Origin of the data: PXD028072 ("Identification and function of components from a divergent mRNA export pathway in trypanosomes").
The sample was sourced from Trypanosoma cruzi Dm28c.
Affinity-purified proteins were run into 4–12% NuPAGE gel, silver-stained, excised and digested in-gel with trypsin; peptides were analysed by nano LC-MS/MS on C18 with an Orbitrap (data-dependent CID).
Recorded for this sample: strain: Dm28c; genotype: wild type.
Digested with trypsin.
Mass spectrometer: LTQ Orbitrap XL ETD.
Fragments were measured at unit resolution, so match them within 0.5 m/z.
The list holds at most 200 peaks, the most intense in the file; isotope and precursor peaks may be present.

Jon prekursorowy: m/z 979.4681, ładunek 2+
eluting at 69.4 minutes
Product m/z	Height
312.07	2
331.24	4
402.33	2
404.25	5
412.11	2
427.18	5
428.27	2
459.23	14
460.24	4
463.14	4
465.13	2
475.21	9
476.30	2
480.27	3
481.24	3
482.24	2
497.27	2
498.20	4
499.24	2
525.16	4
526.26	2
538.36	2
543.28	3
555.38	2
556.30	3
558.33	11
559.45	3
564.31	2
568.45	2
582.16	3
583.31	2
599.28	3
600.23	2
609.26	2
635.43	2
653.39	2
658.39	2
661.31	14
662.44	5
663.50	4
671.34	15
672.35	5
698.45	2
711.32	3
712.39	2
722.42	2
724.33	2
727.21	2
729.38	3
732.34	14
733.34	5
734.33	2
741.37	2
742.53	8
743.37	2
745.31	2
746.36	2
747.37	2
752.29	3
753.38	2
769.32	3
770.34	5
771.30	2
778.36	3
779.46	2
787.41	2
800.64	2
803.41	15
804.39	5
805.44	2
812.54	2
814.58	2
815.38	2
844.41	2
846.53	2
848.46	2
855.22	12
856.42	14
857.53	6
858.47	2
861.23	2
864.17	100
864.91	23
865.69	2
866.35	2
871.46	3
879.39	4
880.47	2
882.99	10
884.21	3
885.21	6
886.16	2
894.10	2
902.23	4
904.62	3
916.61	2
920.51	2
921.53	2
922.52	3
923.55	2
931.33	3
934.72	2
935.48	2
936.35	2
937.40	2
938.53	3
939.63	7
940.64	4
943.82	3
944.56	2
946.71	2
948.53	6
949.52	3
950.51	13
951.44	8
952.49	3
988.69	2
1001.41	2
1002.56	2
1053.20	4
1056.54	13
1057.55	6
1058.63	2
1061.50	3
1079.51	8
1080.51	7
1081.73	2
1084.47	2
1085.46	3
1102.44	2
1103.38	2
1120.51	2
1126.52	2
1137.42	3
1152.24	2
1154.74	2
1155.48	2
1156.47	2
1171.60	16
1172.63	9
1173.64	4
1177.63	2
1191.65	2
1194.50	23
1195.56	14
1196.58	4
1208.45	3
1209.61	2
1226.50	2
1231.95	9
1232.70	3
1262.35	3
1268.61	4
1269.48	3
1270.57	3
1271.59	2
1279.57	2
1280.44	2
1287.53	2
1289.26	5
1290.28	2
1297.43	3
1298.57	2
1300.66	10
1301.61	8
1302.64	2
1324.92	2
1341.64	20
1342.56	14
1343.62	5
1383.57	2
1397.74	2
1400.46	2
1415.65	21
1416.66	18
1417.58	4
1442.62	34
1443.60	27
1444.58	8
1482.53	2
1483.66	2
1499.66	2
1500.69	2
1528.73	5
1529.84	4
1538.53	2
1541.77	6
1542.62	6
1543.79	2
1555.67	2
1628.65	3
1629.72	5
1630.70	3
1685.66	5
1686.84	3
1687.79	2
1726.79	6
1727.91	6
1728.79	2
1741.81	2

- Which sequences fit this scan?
  NGTGSVTFDEFAAWASAVK
Confidence in the match: almost certain

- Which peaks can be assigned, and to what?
  404.25  y4
475.21  y5
476.30  y5 iso1
498.20  b6-H2O
599.28  b7-H2O
661.31  y6
662.44  y6 iso1
671.34  y12++
732.34  y7
733.34  y7 iso1
746.36  b8-H2O
803.41  y8
804.39  y8 iso1
879.39  b9
880.47  b9 iso1
950.51  y9
951.44  y9 iso1
1061.50  y10-H2O
1079.51  y10
1137.42  b11-H2O
1194.50  y11
1195.56  y11 iso1
1208.45  b12-H2O
1209.61  b12-H2O iso1
1279.57  b13-H2O
1280.44  b13-NH3
1297.43  b13
1298.57  b13 iso1
1341.64  y12
1342.56  y12 iso1
1442.62  y13
1443.60  y13 iso1
1541.77  y14
1542.62  y14 iso1
1628.65  y15

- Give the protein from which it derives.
  Flagellar calcium-binding protein (FCABP, P07749), residues 179 to 197 (other genes whose proteins hold it: 22).